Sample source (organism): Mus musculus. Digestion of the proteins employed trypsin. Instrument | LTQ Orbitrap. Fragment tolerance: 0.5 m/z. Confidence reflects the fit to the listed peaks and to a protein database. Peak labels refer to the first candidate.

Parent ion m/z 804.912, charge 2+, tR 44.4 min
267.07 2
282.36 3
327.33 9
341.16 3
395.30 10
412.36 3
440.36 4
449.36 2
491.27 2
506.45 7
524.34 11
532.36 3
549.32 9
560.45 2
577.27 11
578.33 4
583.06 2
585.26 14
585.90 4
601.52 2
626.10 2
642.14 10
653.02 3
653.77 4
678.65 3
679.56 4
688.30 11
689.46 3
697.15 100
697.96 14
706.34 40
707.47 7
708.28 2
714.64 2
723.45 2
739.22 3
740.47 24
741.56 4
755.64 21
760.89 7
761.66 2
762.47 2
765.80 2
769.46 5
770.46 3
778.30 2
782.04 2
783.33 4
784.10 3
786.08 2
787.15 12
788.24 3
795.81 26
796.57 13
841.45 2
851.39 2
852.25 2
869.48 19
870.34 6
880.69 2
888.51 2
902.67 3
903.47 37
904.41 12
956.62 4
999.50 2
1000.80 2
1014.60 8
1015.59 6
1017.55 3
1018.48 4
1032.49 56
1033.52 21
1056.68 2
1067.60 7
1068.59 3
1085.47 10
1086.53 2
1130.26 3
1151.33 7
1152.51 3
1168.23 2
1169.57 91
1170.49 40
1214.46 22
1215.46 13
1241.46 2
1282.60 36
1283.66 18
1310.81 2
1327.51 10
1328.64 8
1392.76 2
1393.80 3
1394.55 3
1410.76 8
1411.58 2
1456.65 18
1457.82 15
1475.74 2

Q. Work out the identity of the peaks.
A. y3+ +LEK(+6) at 395.30 | y4+ +E at 524.34 | y6+ +SE at 740.47 | y7+ +Y at 903.47 | y8+ +E at 1032.49 | y9+ +H at 1169.57 | y9++ at 585.26 | y10+ +L at 1282.60 | y10++ at 642.14 | y11+ +Q at 1410.76 | y12++ +V at 755.64 | b3+ +VVQ at 327.33 | b4+ +L at 440.36 | b5+ +H at 577.27 | b7+ +EY at 869.48 | b8+ +S at 956.62 | b9+ +E at 1085.47 | b10+ +E at 1214.46 | b12+ +LE at 1456.65 | y6-NH3+ at 723.45 | y11-H2O+ at 1392.76 | b5-NH3+ at 560.45 | b6-H2O+ at 688.30 | b7-H2O+ at 851.39 | b9-H2O+ at 1067.60 | a4+ at 412.36 | a5+ at 549.32 | a7+ at 841.45 | b6+ or y11++ at 706.34 | p-H2O++ at 795.81 | b5+ 13C at 578.33 | y6+ 13C at 741.56 | b7+ 13C at 870.34 | y7+ 13C at 904.41 | y8+ 13C at 1033.52 | b9+ 13C at 1086.53 | y9+ 13C at 1170.49 | b10+ 13C at 1215.46 | y10+ 13C at 1283.66 | y11+ 13C at 1411.58 | b12+ 13C at 1457.82

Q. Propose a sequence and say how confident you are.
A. VVQLHEYSEELEK(+6) (confidence 99%)

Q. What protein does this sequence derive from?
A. Structural maintenance of chromosomes protein 1A (Smc1a, Q9CU62), residues 111 to 123.

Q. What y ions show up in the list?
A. y3, y4, y6, y7, y8, y9, y10, y11 and y12.

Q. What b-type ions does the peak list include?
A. b3, b4, b5, b7, b8, b9, b10 and b12.

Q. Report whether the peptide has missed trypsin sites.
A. No, none.